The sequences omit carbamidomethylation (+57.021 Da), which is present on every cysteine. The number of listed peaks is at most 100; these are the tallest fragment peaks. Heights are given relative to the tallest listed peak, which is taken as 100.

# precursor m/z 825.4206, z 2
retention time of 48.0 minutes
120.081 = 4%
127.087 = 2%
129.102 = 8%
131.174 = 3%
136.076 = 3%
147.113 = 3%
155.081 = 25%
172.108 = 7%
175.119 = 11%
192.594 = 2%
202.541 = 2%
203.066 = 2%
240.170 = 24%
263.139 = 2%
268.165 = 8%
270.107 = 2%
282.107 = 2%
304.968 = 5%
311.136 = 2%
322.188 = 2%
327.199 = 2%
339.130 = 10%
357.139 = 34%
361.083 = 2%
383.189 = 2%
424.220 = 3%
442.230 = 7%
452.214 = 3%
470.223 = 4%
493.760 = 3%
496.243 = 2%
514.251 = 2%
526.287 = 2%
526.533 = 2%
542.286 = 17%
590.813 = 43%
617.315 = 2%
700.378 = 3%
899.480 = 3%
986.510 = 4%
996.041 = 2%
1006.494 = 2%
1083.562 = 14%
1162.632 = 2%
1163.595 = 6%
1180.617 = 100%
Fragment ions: 120.081 is immonium F | 127.087 is PG-CO internal | 155.081 is PG internal | 175.119 is y1 | 203.066 is b2 | 268.165 is PGI internal | 282.107 is b3-H2O | 322.188 is y2 | 339.130 is b4-H2O | 357.139 is b4 | 442.230 is a5 | 452.214 is b5-H2O | 470.223 is b5 | 493.760 is y9++ | 542.286 is y10++ | 590.813 is y11++ | 700.378 is y5 | 899.480 is y8 | 986.510 is y9 | 1083.562 is y10 | 1163.595 is y11-NH3 | 1180.617 is y11
Candidates:
1. DSPGIPPSAGAHQLFR - 0.99
Mods: none | Formula: C73H112N22O22 | Calculated mass: 1648.8322 Da | Mass error: -3.3 ppm | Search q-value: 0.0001 | Protein: Ribosomal protein S6 kinase alpha-1 (Rps6ka1, P18653) | Species: Mus musculus | Precursor neutral mass: 1648.827 Da | Residues the ladder does not order: D1-S2, P3-G4, A9-A11, H12-L14

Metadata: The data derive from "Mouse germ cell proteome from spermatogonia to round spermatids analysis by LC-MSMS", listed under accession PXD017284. Sampled organism(s): Mus musculus. Experimental condition: material: male germ cells; fraction: fraction 3. Protein digestion was performed with trypsin. Mass spectrometer: Q Exactive HF. Fragmentation method: HCD.